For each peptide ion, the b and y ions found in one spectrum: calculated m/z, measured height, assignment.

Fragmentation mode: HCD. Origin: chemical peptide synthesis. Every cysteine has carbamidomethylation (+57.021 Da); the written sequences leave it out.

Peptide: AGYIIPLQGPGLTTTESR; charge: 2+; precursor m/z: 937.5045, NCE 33
x = 175.119 int = 3 annotation = y1
x = 262.151 int = 5 annotation = y2
x = 292.129 int = 50 annotation = b3
x = 391.194 int = 1 annotation = y3
x = 405.213 int = 28 annotation = b4
x = 481.251 int = 1 annotation = y9^2
x = 492.241 int = 2 annotation = y4
x = 518.297 int = 3 annotation = b5
x = 573.791 int = 1 annotation = y11^2
x = 593.289 int = 3 annotation = y5
x = 615.350 int = 2 annotation = b6
x = 630.333 int = 1 annotation = y12^2
x = 678.859 int = 8 annotation = y13^2
x = 694.337 int = 5 annotation = y6
x = 735.402 int = 2 annotation = y14^2
x = 807.421 int = 1 annotation = y7
x = 856.493 int = 1 annotation = b8
x = 864.442 int = 2 annotation = y8
x = 961.495 int = 14 annotation = y9
x = 1018.516 int = 28 annotation = y10
x = 1146.575 int = 10 annotation = y11
x = 1259.659 int = 5 annotation = y12
x = 1356.712 int = 100 annotation = y13
x = 1469.796 int = 7 annotation = y14

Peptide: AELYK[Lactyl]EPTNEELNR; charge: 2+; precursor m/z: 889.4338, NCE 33
x = 175.119 int = 14 annotation = y1
x = 201.087 int = 27 annotation = b2
x = 289.162 int = 3 annotation = y2
x = 314.171 int = 21 annotation = b3
x = 402.246 int = 6 annotation = y3
x = 477.234 int = 6 annotation = b4
x = 486.741 int = 3 annotation = y8^2
x = 531.289 int = 6 annotation = y4
x = 774.374 int = 5 annotation = y6
x = 875.422 int = 4 annotation = y7
x = 972.474 int = 100 annotation = y8
x = 1101.517 int = 46 annotation = y9
x = 1301.633 int = 34 annotation = y10
x = 1464.697 int = 8 annotation = y11

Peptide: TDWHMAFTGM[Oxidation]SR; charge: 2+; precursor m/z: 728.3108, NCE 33
x = 175.119 int = 100 annotation = y1
x = 217.082 int = 10 annotation = b2
x = 262.151 int = 7 annotation = y2
x = 403.161 int = 7 annotation = b3
x = 466.208 int = 8 annotation = y4
x = 527.234 int = 64 annotation = y9^2
x = 540.220 int = 46 annotation = b4
x = 567.255 int = 20 annotation = y5
x = 620.273 int = 21 annotation = y10^2
x = 671.261 int = 15 annotation = b5
x = 714.324 int = 29 annotation = y6
x = 742.298 int = 19 annotation = b6
x = 785.361 int = 82 annotation = y7
x = 916.402 int = 82 annotation = y8
x = 1053.460 int = 21 annotation = y9

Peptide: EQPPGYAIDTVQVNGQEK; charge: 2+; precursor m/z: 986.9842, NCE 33
x = 147.113 int = 5 annotation = y1
x = 258.108 int = 11 annotation = b2
x = 276.155 int = 6 annotation = y2
x = 355.161 int = 2 annotation = b3
x = 404.214 int = 1 annotation = y3
x = 452.214 int = 1 annotation = b4
x = 461.235 int = 10 annotation = y4
x = 575.278 int = 13 annotation = y5
x = 672.299 int = 1 annotation = b6
x = 674.347 int = 8 annotation = y6
x = 743.336 int = 1 annotation = b7
x = 761.381 int = 1 annotation = y14^2
x = 802.405 int = 10 annotation = y7
x = 809.907 int = 8 annotation = y15^2
x = 858.434 int = 100 annotation = y16^2
x = 901.474 int = 5 annotation = y8
x = 1002.521 int = 13 annotation = y9
x = 1117.548 int = 18 annotation = y10
x = 1230.632 int = 10 annotation = y11
x = 1301.670 int = 11 annotation = y12
x = 1464.733 int = 3 annotation = y13
x = 1521.754 int = 6 annotation = y14
x = 1569.754 int = 2 annotation = b15
x = 1618.807 int = 10 annotation = y15
x = 1715.860 int = 5 annotation = y16

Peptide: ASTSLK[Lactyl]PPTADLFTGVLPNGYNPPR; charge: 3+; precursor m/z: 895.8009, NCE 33
x = 159.076 int = 2 annotation = b2
x = 175.119 int = 7 annotation = y1
x = 272.172 int = 1 annotation = y2
x = 347.156 int = 1 annotation = b4
x = 369.224 int = 16 annotation = y3
x = 457.728 int = 12 annotation = y8^2
x = 460.240 int = 4 annotation = b5
x = 483.267 int = 4 annotation = y4
x = 514.270 int = 3 annotation = y9^2
x = 646.331 int = 2 annotation = y5
x = 660.356 int = 9 annotation = b6
x = 701.367 int = 1 annotation = b13^2
x = 703.352 int = 6 annotation = y6
x = 716.373 int = 1 annotation = y13^2
x = 757.409 int = 1 annotation = b7
x = 817.395 int = 6 annotation = y7
x = 830.428 int = 1 annotation = y15^2
x = 914.448 int = 100 annotation = y8
x = 955.509 int = 1 annotation = b9
x = 1013.523 int = 14 annotation = y19^2
x = 1026.547 int = 1 annotation = b10
x = 1027.532 int = 20 annotation = y9
x = 1113.581 int = 4 annotation = y20^2
x = 1126.600 int = 6 annotation = y10
x = 1141.573 int = 3 annotation = b11
x = 1183.622 int = 17 annotation = y11
x = 1254.658 int = 3 annotation = b12
x = 1284.670 int = 11 annotation = y12
x = 1307.679 int = 1 annotation = y24^2
x = 1401.726 int = 1 annotation = b13
x = 1544.822 int = 1 annotation = y14
x = 1559.795 int = 1 annotation = b15
x = 1658.864 int = 1 annotation = b16
x = 1659.849 int = 1 annotation = y15

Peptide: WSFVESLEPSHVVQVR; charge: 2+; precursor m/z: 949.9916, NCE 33
x = 175.119 int = 16 annotation = y1
x = 274.119 int = 13 annotation = b2
x = 274.187 int = 4 annotation = y2
x = 402.246 int = 7 annotation = y3
x = 421.187 int = 10 annotation = b3
x = 461.267 int = 4 annotation = y8^2
x = 501.314 int = 8 annotation = y4
x = 520.255 int = 2 annotation = b4
x = 600.383 int = 7 annotation = y5
x = 625.846 int = 2 annotation = y11^2
x = 736.330 int = 1 annotation = b6
x = 737.442 int = 4 annotation = y6
x = 813.436 int = 2 annotation = y14^2
x = 824.474 int = 6 annotation = y7
x = 856.952 int = 2 annotation = y15^2
x = 921.526 int = 100 annotation = y8
x = 1050.569 int = 32 annotation = y9
x = 1163.653 int = 16 annotation = y10
x = 1250.685 int = 32 annotation = y11
x = 1379.728 int = 34 annotation = y12
x = 1478.796 int = 9 annotation = y13
x = 1625.865 int = 3 annotation = y14

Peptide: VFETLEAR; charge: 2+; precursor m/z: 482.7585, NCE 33
x = 175.119 int = 17 annotation = y1
x = 246.156 int = 23 annotation = y2
x = 247.144 int = 18 annotation = b2
x = 375.199 int = 9 annotation = y3
x = 376.187 int = 8 annotation = b3
x = 433.224 int = 1 annotation = y7^2
x = 477.234 int = 1 annotation = b4
x = 488.283 int = 12 annotation = y4
x = 589.330 int = 49 annotation = y5
x = 718.373 int = 100 annotation = y6
x = 719.361 int = 34 annotation = b6
x = 790.398 int = 1 annotation = b7
x = 865.441 int = 38 annotation = y7

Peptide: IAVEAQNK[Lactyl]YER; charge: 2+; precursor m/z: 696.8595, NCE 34
x = 175.119 int = 19 annotation = y1
x = 185.128 int = 72 annotation = b2
x = 284.197 int = 13 annotation = b3
x = 304.162 int = 11 annotation = y2
x = 391.196 int = 1 annotation = y5^2
x = 413.239 int = 5 annotation = b4
x = 455.225 int = 2 annotation = y6^2
x = 467.225 int = 18 annotation = y3
x = 484.277 int = 2 annotation = b5
x = 490.743 int = 3 annotation = y7^2
x = 555.265 int = 1 annotation = y8^2
x = 604.799 int = 1 annotation = y9^2
x = 667.341 int = 16 annotation = y4
x = 781.384 int = 41 annotation = y5
x = 909.442 int = 48 annotation = y6
x = 980.480 int = 96 annotation = y7
x = 1109.522 int = 100 annotation = y8
x = 1208.591 int = 49 annotation = y9
x = 1279.628 int = 27 annotation = y10

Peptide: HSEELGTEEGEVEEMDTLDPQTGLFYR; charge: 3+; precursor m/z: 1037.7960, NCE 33
x = 175.119 int = 19 annotation = y1
x = 338.182 int = 9 annotation = y2
x = 485.251 int = 19 annotation = y3
x = 491.261 int = 9 annotation = y8^2
x = 596.267 int = 11 annotation = b5
x = 756.404 int = 10 annotation = y6
x = 883.379 int = 14 annotation = b8
x = 981.515 int = 100 annotation = y8
x = 1096.542 int = 27 annotation = y9
x = 1198.486 int = 29 annotation = b11
x = 1297.554 int = 20 annotation = b12
x = 1425.701 int = 10 annotation = y12
x = 1814.827 int = 9 annotation = y15

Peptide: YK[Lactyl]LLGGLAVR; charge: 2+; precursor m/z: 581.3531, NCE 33
x = 175.119 int = 6 annotation = y1
x = 274.187 int = 1 annotation = y2
x = 345.224 int = 2 annotation = y3
x = 364.187 int = 47 annotation = b2
x = 458.309 int = 1 annotation = y4
x = 477.271 int = 18 annotation = b3
x = 499.821 int = 2 annotation = y9^2
x = 515.330 int = 7 annotation = y5
x = 572.352 int = 43 annotation = y6
x = 590.355 int = 1 annotation = b4
x = 685.436 int = 57 annotation = y7
x = 798.520 int = 100 annotation = y8
x = 998.636 int = 7 annotation = y9

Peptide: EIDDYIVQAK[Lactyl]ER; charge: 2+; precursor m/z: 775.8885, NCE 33
x = 175.119 int = 26 annotation = y1
x = 243.134 int = 23 annotation = b2
x = 304.162 int = 5 annotation = y2
x = 473.188 int = 12 annotation = b4
x = 504.278 int = 12 annotation = y3
x = 575.315 int = 26 annotation = y4
x = 636.251 int = 6 annotation = b5
x = 703.373 int = 49 annotation = y5
x = 802.442 int = 100 annotation = y6
x = 915.526 int = 55 annotation = y7
x = 1078.589 int = 20 annotation = y8
x = 1193.616 int = 11 annotation = y9
x = 1308.643 int = 43 annotation = y10